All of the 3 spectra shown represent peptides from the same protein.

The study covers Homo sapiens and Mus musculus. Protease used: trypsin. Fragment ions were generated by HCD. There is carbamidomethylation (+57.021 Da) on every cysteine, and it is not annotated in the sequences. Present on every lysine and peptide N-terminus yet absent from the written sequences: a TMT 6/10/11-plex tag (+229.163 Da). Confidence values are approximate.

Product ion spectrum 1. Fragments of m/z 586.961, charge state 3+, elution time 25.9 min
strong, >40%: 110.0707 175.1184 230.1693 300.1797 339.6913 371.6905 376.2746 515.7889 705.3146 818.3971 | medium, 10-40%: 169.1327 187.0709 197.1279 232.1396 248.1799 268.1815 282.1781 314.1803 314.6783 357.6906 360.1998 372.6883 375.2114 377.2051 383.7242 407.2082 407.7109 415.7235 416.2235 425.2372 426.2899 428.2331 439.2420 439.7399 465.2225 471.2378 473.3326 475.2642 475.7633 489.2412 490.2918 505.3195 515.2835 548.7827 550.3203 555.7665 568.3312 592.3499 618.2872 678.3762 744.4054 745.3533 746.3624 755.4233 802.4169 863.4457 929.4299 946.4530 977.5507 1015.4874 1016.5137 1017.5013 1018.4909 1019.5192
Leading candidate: M[Oxidation]LHDAQLSEEQGR - 99%
Peak labels: 175.1184 [y1]; 232.1396 [y2]; 360.1998 [y3]; 489.2412 [y4]; 618.2872 [y5]; 705.3146 [y6]; 818.3971 [y7]; 946.4530 [y8]; 1017.5013 [y9]; 377.2051 [b1]; 490.2918 [b2]; 314.1803 [b3++]; 371.6905 [b4++]; 407.2082 [b5++]; 471.2378 [b6++]; 929.4299 [y8-NH3]; 465.2225 [y8-NH3++]; 426.2899 [b2-CH4SO]; 678.3762 [b4-CH4SO]; 110.0707 [immonium H]; 230.1693 [tag ion]

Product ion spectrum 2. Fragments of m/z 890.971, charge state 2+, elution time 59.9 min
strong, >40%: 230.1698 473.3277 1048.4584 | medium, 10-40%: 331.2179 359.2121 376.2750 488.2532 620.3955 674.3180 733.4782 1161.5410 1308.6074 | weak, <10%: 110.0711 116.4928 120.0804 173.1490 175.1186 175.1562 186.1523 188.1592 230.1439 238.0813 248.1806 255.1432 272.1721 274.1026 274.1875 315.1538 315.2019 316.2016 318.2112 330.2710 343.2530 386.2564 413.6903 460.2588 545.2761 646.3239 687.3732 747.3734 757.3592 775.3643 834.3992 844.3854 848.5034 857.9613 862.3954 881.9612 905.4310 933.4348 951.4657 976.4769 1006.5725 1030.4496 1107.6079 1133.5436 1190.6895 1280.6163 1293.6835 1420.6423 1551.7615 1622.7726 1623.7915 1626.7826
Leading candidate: EEGETSADLFPK - 99%
Peak labels: 376.2750 [y1]; 473.3277 [y2]; 620.3955 [y3]; 733.4782 [y4]; 848.5034 [y5]; 1006.5725 [y7]; 1293.6835 [y10]; 359.2121 [b1]; 488.2532 [b2]; 545.2761 [b3]; 674.3180 [b4]; 775.3643 [b5]; 862.3954 [b6]; 933.4348 [b7]; 1048.4584 [b8]; 1161.5410 [b9]; 1308.6074 [b10]; 757.3592 [b5-H2O]; 844.3854 [b6-H2O]; 1030.4496 [b8-H2O]; 331.2179 [a1]; 460.2588 [a2]; 646.3239 [a4]; 747.3734 [a5]; 834.3992 [a6]; 1133.5436 [a9]; 1280.6163 [a10]; 881.9612 [prec-H2O++]; 274.1026 [SAD internal]; 120.0804 [immonium F]; 230.1698 [tag ion]

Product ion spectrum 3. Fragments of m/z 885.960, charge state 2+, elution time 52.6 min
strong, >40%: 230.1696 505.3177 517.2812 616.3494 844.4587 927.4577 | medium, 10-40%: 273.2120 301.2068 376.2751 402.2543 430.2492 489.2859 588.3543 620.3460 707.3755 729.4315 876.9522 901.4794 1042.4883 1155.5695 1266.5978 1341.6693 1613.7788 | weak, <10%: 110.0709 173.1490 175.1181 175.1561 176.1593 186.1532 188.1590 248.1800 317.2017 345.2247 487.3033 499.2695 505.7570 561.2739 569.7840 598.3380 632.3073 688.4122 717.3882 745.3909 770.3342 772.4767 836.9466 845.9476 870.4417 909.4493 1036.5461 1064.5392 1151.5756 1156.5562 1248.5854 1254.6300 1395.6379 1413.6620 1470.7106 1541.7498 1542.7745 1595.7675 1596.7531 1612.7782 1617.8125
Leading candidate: AESVIDGYSDEK - 99%
Peak labels: 376.2751 [y1]; 505.3177 [y2]; 620.3460 [y3]; 707.3755 [y4]; 870.4417 [y5]; 927.4577 [y6]; 1042.4883 [y7]; 1155.5695 [y8]; 1254.6300 [y9]; 1341.6693 [y10]; 1470.7106 [y11]; 301.2068 [b1]; 430.2492 [b2]; 517.2812 [b3]; 616.3494 [b4]; 729.4315 [b5]; 844.4587 [b6]; 901.4794 [b7]; 1064.5392 [b8]; 1151.5756 [b9]; 1266.5978 [b10]; 1395.6379 [b11]; 487.3033 [y2-H2O]; 909.4493 [y6-H2O]; 499.2695 [b3-H2O]; 598.3380 [b4-H2O]; 1248.5854 [b10-H2O]; 273.2120 [a1]; 402.2543 [a2]; 489.2859 [a3]; 588.3543 [a4]; 1036.5461 [a8]; 876.9522 [prec-H2O++]; 230.1696 [tag ion]

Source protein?
A-kinase anchor protein 9 (Akap9, Q70FJ1, Mus musculus).